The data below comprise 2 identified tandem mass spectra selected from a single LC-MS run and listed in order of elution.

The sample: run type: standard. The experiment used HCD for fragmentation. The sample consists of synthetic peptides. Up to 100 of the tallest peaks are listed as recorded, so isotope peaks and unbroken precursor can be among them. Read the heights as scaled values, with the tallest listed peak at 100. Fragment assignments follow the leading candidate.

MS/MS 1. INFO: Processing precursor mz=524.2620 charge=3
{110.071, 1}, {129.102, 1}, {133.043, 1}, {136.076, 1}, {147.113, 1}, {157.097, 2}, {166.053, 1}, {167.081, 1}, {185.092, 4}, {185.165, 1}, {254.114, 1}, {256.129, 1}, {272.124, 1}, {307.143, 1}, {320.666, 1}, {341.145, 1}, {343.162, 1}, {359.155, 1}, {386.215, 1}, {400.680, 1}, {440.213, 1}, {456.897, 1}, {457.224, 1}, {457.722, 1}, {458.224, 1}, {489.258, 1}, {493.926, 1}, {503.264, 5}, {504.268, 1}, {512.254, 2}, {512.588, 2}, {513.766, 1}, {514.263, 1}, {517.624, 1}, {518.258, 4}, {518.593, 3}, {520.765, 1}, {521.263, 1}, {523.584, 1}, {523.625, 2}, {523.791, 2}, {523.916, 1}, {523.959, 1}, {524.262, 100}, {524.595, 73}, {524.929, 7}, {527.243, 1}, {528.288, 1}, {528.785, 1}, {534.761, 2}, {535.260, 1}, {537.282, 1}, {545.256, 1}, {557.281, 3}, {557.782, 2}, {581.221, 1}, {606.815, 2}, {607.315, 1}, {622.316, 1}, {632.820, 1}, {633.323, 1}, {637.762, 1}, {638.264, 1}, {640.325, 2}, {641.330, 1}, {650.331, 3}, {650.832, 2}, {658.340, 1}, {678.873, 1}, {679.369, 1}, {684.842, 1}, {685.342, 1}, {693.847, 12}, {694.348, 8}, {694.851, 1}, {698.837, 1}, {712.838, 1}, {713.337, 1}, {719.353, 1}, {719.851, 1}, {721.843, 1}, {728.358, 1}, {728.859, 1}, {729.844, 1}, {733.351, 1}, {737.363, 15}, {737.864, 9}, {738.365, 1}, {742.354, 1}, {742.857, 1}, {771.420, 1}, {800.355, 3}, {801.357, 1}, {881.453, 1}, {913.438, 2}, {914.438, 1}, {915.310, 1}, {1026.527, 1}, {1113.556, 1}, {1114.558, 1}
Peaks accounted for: 147.113 y(1) +K, 307.143 y(2) +C(cam), 503.264 y(4) +PV, 640.325 y(5) +H, 320.666 y(5)^2+, 800.355 y(6) +C(cam), 400.680 y(6)^2+, 913.438 y(7) +L, 457.224 y(7)^2+, 1026.527 y(8) +L, 513.766 y(8)^2+, 1113.556 y(9) +S, 557.281 y(9)^2+, 606.815 y(10)^2+ +V, 650.331 y(11)^2+ +S, 693.847 y(12)^2+ +S, 737.363 y(13)^2+ +S, 185.092 b(2) +PS, 272.124 b(3) +S, 359.155 b(4) +S, 545.256 b(6) +VS, 658.340 b(7) +L, 771.420 b(8) +L, 534.761 b(10)^2+ +C(cam)H, 632.820 b(12)^2+ +PV, 712.838 b(13)^2+ +C(cam), 129.102 y(1)-H2O, 684.842 y(12)-H2O^2+, 728.358 y(13)-H2O^2+, 167.081 b(2)-H2O, 254.114 b(3)-H2O, 341.145 b(4)-H2O, 440.213 b(5)-H2O, 527.243 b(6)-H2O, 157.097 a(2), 518.258 prec-H2O^3+, 524.262 prec^3+, 110.071 imm. H, 133.043 imm. C(cam), 457.722 y(7)^2+ isotope, 504.268 y(4) isotope, 514.263 y(8)^2+ isotope, 518.593 prec-H2O^3+ isotope, 524.595 prec^3+ isotope, 524.929 prec^3+ 2nd isotope, 535.260 b(10)^2+ isotope, 557.782 y(9)^2+ isotope, 607.315 y(10)^2+ isotope, 633.323 b(12)^2+ isotope, 641.330 y(5) isotope, 650.832 y(11)^2+ isotope, 685.342 y(12)-H2O^2+ isotope, 694.348 y(12)^2+ isotope, 694.851 y(12)^2+ 2nd isotope, 713.337 b(13)^2+ isotope, 728.859 y(13)-H2O^2+ isotope, 737.864 y(13)^2+ isotope, 738.365 y(13)^2+ 2nd isotope, 801.357 y(6) isotope, 914.438 y(7) isotope, 1114.558 y(9) isotope
Top candidate: PSSSVSLLC(cam)HPVC(cam)K (very high)

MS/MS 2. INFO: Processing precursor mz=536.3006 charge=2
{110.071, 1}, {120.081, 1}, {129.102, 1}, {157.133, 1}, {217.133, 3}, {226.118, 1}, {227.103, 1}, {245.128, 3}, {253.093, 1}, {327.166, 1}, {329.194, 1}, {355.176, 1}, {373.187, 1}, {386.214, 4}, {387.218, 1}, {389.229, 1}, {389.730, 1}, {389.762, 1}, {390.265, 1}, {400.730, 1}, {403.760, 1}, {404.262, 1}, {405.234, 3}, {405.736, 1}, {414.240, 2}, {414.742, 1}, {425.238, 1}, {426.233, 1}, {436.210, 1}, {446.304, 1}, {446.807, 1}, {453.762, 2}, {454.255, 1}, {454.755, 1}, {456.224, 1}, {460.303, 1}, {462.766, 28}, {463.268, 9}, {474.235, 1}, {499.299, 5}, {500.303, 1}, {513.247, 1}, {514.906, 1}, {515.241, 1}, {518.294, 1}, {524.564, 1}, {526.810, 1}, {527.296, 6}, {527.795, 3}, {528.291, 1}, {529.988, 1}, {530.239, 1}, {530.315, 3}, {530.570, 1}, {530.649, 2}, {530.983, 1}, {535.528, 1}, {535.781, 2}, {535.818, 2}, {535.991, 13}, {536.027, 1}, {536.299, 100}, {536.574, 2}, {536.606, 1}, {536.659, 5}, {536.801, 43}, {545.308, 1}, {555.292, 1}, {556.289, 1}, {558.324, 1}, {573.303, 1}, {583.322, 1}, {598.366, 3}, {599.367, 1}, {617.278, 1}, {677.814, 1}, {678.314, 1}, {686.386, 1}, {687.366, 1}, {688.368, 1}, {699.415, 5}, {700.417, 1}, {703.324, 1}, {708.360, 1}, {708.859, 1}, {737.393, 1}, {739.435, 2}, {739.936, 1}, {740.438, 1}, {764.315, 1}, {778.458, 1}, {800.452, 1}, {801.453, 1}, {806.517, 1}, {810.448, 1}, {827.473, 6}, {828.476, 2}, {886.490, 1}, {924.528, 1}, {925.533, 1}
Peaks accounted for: 329.194 y(3) +GPR, 386.214 y(4) +G, 499.299 y(5) +L, 598.366 y(6) +V, 699.415 y(7) +T, 827.473 y(8) +Q, 414.240 y(8)^2+, 924.528 y(9) +P, 462.766 y(9)^2+, 245.128 b(2) +FP, 373.187 b(3) +Q, 474.235 b(4) +T, 573.303 b(5) +V, 686.386 b(6) +L, 810.448 y(8)-NH3, 405.234 y(8)-H2O^2+, 453.762 y(9)-H2O^2+, 454.255 y(9)-NH3^2+, 355.176 b(3)-H2O, 456.224 b(4)-H2O, 555.292 b(5)-H2O, 217.133 a(2), 545.308 a(5), 527.296 prec-H2O^2+, 536.299 prec^2+, 226.118 internal-PQ, 327.166 internal-PQT, 426.233 internal-PQTV, 120.081 imm. F, 387.218 y(4) isotope, 405.736 y(8)-H2O^2+ isotope, 414.742 y(8)^2+ isotope, 454.755 y(9)-NH3^2+ isotope, 463.268 y(9)^2+ isotope, 500.303 y(5) isotope, 527.795 prec-H2O^2+ isotope, 599.367 y(6) isotope, 700.417 y(7) isotope, 828.476 y(8) isotope, 925.533 y(9) isotope
Top candidate: FPQTVLGGPR (very high)